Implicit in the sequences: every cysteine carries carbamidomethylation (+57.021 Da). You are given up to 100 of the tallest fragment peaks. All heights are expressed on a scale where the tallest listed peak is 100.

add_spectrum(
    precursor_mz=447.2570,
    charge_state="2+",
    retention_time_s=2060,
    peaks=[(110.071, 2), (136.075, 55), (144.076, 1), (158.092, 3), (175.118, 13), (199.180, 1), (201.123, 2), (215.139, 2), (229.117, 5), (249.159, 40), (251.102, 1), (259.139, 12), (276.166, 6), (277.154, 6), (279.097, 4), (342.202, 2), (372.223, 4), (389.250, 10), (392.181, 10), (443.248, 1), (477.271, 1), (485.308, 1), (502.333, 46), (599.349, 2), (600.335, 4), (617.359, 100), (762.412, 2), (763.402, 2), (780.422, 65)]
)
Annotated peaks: [(175.118, "y1 +R"), (276.166, "y2 +T"), (389.250, "y3 +I"), (502.333, "y4 +L"), (617.359, "y5 +D"), (780.422, "y6 +Y"), (277.154, "b2 +IY"), (392.181, "b3 +D"), (158.092, "y1-NH3"), (372.223, "y3-NH3"), (485.308, "y4-NH3"), (599.349, "y5-H2O"), (762.412, "y6-H2O"), (763.402, "y6-NH3"), (600.335, "b5-H2O"), (249.159, "a2"), (201.123, "internal-DL-CO"), (215.139, "internal-IT"), (229.117, "internal-DL"), (251.102, "internal-YD-CO"), (279.097, "internal-YD"), (342.202, "internal-DLI"), (443.248, "internal-DLIT"), (136.075, "imm. Y")]
Putative peptide: IYDLITR - firm, 99%
Mods: none
Chemical formula: C41H68N10O12
Error: -2.7 ppm
Intensity explained: 96%
Bond coverage: 6 of 6
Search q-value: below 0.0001
Protein: Polysaccharide export protein (Fjoh_0353, A5FN31)
Observed mass: 892.499 Da

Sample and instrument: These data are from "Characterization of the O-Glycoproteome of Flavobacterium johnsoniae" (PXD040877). In terms of species, the sample is from Flavobacterium johnsoniae UW101. Proteolysis: trypsin. Acquired on Orbitrap Fusion Lumos.